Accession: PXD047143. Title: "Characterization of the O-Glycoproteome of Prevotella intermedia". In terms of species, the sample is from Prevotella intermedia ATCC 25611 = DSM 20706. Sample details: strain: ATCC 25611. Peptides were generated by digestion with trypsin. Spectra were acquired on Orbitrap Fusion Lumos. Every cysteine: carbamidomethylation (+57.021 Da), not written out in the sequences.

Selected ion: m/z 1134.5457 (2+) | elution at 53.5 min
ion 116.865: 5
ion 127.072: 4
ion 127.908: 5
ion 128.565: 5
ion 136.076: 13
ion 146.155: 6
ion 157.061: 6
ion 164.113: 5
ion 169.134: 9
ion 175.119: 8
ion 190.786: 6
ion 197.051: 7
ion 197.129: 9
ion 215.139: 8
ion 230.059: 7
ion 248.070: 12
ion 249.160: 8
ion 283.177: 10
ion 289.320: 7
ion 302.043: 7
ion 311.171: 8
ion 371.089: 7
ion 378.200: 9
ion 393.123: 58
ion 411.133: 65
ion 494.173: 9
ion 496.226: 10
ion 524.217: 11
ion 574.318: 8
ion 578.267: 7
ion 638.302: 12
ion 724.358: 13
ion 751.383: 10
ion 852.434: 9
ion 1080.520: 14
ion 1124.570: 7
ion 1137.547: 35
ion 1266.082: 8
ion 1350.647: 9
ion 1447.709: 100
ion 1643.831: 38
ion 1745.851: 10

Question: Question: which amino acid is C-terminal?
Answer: Lysine (K)

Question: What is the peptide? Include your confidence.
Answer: CSYITPVPGGVGPMTICSLMK
Estimated confidence: very high

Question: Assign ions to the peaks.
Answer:
ion	m/z
imm(Y)	136.076
int(PV-CO)	169.134
int(PV)	197.129
int(IT)	215.139
b2-H2O	230.059
b2	248.070
int(VPGG)	311.171
int(YIT)	378.200
b3-H2O	393.123
b3	411.133
b4	524.217
y5	638.302
y14(2+)	724.358
y6	751.383
y7	852.434
y9	1080.520
y10	1137.547
y13	1350.647
y14	1447.709
y16	1643.831

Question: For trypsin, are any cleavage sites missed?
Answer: The peptide contains none.

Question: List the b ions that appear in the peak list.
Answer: b2, b3 and b4.

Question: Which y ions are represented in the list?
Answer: y5, y6, y7, y9, y10, y13, y14 and y16.